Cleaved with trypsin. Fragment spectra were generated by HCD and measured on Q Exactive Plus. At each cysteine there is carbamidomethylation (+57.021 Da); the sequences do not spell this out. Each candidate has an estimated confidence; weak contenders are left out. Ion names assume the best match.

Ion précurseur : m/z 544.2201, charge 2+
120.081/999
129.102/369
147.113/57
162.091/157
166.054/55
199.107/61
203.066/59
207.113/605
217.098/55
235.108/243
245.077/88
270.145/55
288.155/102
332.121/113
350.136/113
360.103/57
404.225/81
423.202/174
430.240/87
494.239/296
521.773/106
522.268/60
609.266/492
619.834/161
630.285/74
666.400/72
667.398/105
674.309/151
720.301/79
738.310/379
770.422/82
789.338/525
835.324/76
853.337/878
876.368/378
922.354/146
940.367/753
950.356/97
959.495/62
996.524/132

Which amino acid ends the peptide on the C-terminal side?
Methionine, symbol M.

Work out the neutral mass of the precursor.
The neutral mass is 1086.426 Da, from (m/z − 1.00728) × 2.

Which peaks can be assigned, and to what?
166.054 [y1 +M[+15.9949]] | 423.202 [y3 +TR] | 494.239 [y4 +A] | 609.266 [y5 +D] | 738.310 [y6 +E] | 853.337 [y7 +D] | 940.367 [y8 +S] | 235.108 [b2 +FS] | 350.136 [b3 +D] | 430.240 [y4-CH4SO] | 674.309 [y6-CH4SO] | 720.301 [y6-H2O] | 789.338 [y7-CH4SO] | 835.324 [y7-H2O] | 876.368 [y8-CH4SO] | 922.354 [y8-H2O] | 217.098 [b2-H2O] | 332.121 [b3-H2O] | 207.113 [a2] | 203.066 [int(SD)] | 245.077 [int(DE)] | 360.103 [int(DED)] | 120.081 [imm(F)]

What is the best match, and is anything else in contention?
FSDEDATRM[+15.9949] [99%]

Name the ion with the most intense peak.
The peak at m/z 120.081 is the ion imm(F), which here means the immonium ion of phenylalanine.

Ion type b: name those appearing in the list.
b2 and b3.